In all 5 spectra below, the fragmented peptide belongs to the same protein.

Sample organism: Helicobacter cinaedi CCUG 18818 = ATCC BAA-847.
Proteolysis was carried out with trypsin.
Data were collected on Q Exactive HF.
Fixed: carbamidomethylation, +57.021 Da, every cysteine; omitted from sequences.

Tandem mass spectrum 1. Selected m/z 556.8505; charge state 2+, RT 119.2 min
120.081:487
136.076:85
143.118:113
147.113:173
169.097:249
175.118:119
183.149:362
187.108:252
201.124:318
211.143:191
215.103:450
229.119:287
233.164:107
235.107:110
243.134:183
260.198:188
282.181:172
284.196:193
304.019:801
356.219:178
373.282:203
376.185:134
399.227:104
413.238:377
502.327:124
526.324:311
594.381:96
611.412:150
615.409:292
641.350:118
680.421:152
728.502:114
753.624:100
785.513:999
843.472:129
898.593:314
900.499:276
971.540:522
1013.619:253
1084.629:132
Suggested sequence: VDIGLLEILK 99%
Fragment annotation:
- 147.113: y1
- 260.198: y2
- 373.282: y3
- 502.327: y4
- 615.409: y5
- 728.502: y6
- 785.513: y7
- 898.593: y8
- 1013.619: y9
- 215.103: b2
- 187.108: a2
- 284.196: int. IGL
- 356.219: int. LLE
- 399.227: int. DIGL
- 413.238: int. GLLE
Probably co-isolated: IDFIPLAGYAALLHR [z=3] - y1 175.118, b2 229.119, b3 376.185, y6 680.421, y9 971.540, y10 1084.629

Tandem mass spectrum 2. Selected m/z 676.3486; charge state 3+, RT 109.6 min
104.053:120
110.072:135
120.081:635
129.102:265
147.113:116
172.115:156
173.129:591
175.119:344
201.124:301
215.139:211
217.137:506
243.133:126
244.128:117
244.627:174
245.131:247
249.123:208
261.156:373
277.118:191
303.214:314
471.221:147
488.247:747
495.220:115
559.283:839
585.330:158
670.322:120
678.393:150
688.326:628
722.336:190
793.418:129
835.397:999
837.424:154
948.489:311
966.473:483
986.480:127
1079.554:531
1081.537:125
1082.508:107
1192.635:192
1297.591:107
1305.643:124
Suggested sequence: MLLQVHDELIFEAPSER 99%
Fragment annotation:
- 175.119: y1
- 488.247: y4
- 244.627: y4 2+
- 559.283: y5
- 688.326: y6
- 835.397: y7
- 948.489: y8
- 1305.643: y11
- 245.131: b2
- 837.424: b7
- 966.473: b8
- 1079.554: b9
- 1192.635: b10
- 471.221: y4-NH3
- 670.322: y6-H2O
- 217.137: a2
- 215.139: int. EL-CO
- 243.133: int. EL
- 249.123: int. FE-CO
- 277.118: int. FE
- 495.220: int. HDEL
- 104.053: Imm-M
- 110.072: Imm-H
- 120.081: Imm-F

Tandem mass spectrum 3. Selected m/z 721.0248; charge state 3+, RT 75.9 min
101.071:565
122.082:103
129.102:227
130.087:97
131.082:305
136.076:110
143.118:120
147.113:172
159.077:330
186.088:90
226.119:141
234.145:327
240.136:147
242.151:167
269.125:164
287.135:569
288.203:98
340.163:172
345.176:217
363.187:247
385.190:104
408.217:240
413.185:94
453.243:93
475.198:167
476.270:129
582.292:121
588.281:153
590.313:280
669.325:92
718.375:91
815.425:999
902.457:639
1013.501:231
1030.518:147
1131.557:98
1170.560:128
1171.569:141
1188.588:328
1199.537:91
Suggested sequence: SAQMGIGSLQGTQSPQNIESK 99%
Fragment annotation:
- 147.113: y1
- 234.145: y2
- 363.187: y3
- 476.270: y4
- 590.313: y5
- 718.375: y6
- 815.425: y7
- 408.217: y7 2+
- 902.457: y8
- 1188.588: y11
- 159.077: b2
- 287.135: b3
- 475.198: b5
- 588.281: b6
- 1131.557: b12
- 129.102: y1-H2O
- 130.087: y1-NH3
- 345.176: y3-H2O
- 1013.501: y9-NH3
- 1171.569: y11-NH3
- 269.125: b3-H2O
- 131.082: a2
- 186.088: int. QG
- 226.119: int. PQ
- 242.151: int. LQ
- 340.163: int. PQN
- 453.243: int. PQNI
- 582.292: int. PQNIE
- 669.325: int. PQNIES
- 101.071: Imm-Q

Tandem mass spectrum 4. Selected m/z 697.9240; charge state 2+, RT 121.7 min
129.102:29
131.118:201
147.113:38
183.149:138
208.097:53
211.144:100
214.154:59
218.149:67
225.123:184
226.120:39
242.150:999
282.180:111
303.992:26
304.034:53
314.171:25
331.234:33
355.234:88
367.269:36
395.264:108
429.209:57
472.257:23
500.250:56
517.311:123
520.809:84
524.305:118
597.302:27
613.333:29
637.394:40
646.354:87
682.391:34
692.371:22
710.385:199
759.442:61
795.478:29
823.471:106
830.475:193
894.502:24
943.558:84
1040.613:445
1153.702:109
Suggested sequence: LQLPIAIEWIAK 99%
Fragment annotation:
- 147.113: y1
- 218.149: y2
- 331.234: y3
- 517.311: y4
- 646.354: y5
- 759.442: y6
- 830.475: y7
- 943.558: y8
- 1040.613: y9
- 520.809: y9 2+
- 1153.702: y10
- 242.150: b2
- 355.234: b3
- 129.102: y1-H2O
- 225.123: b2-NH3
- 214.154: a2
- 183.149: int. LP-CO
- 211.144: int. LP
- 282.180: int. PIA
- 314.171: int. AIE
- 395.264: int. LPIA
- 429.209: int. IEW
- 500.250: int. AIEW
- 524.305: int. PIAIE
- 710.385: int. PIAIEW

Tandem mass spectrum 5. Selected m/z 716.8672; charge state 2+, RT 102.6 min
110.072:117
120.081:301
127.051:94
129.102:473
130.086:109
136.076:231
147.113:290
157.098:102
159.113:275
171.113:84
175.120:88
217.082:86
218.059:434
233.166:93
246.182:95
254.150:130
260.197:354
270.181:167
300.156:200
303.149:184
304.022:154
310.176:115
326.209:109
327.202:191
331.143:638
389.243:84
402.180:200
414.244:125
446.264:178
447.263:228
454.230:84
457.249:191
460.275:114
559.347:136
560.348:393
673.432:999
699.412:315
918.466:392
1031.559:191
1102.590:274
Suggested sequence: CGIAIGTNWAELK 99%
Fragment annotation:
- 147.113: y1
- 260.197: y2
- 389.243: y3
- 460.275: y4
- 918.466: y8
- 1031.559: y9
- 1102.590: y10
- 218.059: b2
- 331.143: b3
- 402.180: b4
- 129.102: y1-H2O
- 130.086: y1-NH3
- 303.149: a3

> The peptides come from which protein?
DNA polymerase I (polA, A0AAI8MQY8).

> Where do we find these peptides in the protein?
LQLPIAIEWIAK (85-96), SAQMGIGSLQGTQSPQNIESK (296-316), VDIGLLEILK (538-547), MLLQVHDELIFEAPSER (861-877), CGIAIGTNWAELK (901-913).

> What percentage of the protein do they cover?
Covered: 73 of 913 residues = 8%.